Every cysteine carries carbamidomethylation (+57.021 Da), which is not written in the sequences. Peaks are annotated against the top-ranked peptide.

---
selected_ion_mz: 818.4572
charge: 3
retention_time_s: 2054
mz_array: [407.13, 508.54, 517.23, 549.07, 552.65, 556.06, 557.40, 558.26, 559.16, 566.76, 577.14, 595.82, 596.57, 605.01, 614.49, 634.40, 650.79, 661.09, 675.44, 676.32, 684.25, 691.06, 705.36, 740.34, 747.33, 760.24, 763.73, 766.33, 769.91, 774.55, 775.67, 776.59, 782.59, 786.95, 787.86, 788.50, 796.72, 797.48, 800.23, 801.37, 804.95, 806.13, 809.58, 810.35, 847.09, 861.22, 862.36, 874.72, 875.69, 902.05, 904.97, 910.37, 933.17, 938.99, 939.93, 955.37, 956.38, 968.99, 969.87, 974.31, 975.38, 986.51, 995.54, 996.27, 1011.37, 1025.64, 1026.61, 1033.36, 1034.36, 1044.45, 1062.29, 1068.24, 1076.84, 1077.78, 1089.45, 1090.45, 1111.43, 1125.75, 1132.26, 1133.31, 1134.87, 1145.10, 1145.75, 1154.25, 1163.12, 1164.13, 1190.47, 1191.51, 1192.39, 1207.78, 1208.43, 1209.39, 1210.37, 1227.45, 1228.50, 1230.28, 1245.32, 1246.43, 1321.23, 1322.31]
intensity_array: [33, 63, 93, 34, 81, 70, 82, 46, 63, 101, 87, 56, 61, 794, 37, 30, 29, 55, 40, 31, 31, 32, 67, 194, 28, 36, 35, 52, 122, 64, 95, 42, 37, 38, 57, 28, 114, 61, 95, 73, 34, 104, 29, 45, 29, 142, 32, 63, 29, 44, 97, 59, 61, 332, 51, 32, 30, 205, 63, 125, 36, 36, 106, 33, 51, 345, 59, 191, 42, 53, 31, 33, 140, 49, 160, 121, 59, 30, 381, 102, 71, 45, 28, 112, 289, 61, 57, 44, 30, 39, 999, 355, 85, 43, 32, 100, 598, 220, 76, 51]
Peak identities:
760.24  y6
861.22  y7 +T
974.31  y8 +I
1111.43  y9 +H
1208.43  y10 +P
605.01  y10++
910.37  y16++
938.99  y17++ +G
995.54  y18++ +L
1076.84  y19++ +Y
1163.12  y21++ +GD
775.67  y21+++
577.14  b5
806.13  b8 +GAT
1033.36  b10 +VQ
1132.26  b11 +V
566.76  b11++
740.34  b14++ +IPH
796.72  b15++ +I
968.99  b18++ +TNE
1025.64  b19++ +I
1089.45  b20++ +K
1190.47  y10-H2O
517.23  b10++ or y4
1154.25  b21++ or y21-H2O++
862.36  y7 isotope
975.38  y8 isotope
1034.36  b10 isotope
1133.31  b11 isotope
1209.39  y10 isotope
Candidates, best first:
1) KGDYLGATVQVIPHITNEIKEK | 99%
Mods: none | Elemental formula: C110H181N29O34 | Theoretical neutral mass: 2452.3326 Da | Error: +7.0 ppm | Share of listed intensity explained: 58% | Backbone bonds with an ion: 16 of 21 | From protein: CTP synthase (pyrG, A0A2T5IF39) | Position in protein: 104-125 | Taxon: Trichococcus patagoniensis | Precursor neutral mass: 2452.350 Da | Residues whose order the peaks leave open: G2-D3, A7-T8, V9-Q10, N17-E18, E21-K22

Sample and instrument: The material is from Trichococcus patagoniensis. Conditions of this sample: strain: DSM 18806T; material: cells; treatment: growth at 0 °C; extract: French press lysate, in-gel tryptic digest; fraction: gel slice b. The digestion used trypsin. Acquisition details: instrument LTQ Orbitrap, fragmentation CID. Fragments were measured at unit resolution, so match them within 0.5 m/z.